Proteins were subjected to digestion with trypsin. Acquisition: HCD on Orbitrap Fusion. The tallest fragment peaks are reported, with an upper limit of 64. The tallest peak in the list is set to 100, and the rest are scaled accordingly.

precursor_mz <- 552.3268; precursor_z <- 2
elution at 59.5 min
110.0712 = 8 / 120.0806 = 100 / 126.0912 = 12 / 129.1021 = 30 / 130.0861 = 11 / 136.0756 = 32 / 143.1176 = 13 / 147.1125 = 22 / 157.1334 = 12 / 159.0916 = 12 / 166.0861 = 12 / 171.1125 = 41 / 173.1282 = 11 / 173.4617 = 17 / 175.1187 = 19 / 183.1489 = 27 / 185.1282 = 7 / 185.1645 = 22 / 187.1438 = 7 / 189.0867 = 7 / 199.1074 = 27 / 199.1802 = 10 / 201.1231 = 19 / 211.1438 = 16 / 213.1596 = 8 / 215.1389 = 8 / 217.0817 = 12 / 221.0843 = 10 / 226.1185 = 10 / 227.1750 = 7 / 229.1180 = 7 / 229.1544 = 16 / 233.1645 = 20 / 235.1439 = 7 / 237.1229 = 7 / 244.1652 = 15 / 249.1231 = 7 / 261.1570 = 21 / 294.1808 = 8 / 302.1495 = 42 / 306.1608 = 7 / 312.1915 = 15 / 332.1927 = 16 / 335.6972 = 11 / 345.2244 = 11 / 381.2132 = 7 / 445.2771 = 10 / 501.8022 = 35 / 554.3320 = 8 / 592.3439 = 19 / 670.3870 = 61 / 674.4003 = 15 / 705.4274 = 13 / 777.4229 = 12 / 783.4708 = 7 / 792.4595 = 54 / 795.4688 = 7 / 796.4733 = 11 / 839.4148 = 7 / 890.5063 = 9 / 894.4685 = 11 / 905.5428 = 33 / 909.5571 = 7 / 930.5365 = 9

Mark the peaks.
imm F (120.0806); y7 (792.4595); a2 (171.1125); y9^2 (501.8022); y8 (905.5428); y1-H2O (129.1021); b2 (199.1074); y1 (147.1125); y2 (261.1570); y5 (592.3439); y3 (332.1927); b3 (312.1915); y6 (705.4274); y1-NH3 (130.0861); y4 (445.2771); b3-H2O (294.1808); b4-H2O (381.2132)

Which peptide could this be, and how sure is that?
TPLSLFLANK
Conf.: firm, 99%

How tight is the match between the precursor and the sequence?
m/z (calc) = 552.3266; error = +0.4 ppm.